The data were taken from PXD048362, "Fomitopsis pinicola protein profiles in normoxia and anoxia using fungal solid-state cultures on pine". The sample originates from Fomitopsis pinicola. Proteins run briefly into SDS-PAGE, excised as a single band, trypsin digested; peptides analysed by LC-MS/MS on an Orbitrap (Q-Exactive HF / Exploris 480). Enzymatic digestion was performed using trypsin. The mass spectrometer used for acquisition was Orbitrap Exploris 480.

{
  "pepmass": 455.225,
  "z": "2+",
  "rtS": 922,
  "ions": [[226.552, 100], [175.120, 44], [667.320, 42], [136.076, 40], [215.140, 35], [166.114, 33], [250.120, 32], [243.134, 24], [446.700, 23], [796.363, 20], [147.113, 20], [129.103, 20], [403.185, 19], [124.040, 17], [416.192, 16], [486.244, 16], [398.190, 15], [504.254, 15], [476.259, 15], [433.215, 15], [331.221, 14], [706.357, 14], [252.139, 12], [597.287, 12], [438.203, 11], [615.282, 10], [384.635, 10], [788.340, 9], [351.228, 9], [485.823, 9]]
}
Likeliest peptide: LEYANSGR
How sure: very high, 99%
Modifications: none | Molecular formula: C38H60N12O14 | Calculated monoisotopic mass: 908.4352 Da | Bond coverage: 5 of 7 | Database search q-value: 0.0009 | Protein: PARP-type domain-containing protein (FOMPIDRAFT_1038644, S8DV25)
Explained peaks: 136.076 (Y immonium), 175.120 (y1), 215.140 (a2), 243.134 (b2), 416.192 (y4-NH3), 433.215 (y4), 486.244 (y5-H2O), 504.254 (y5), 667.320 (y6), 796.363 (y7)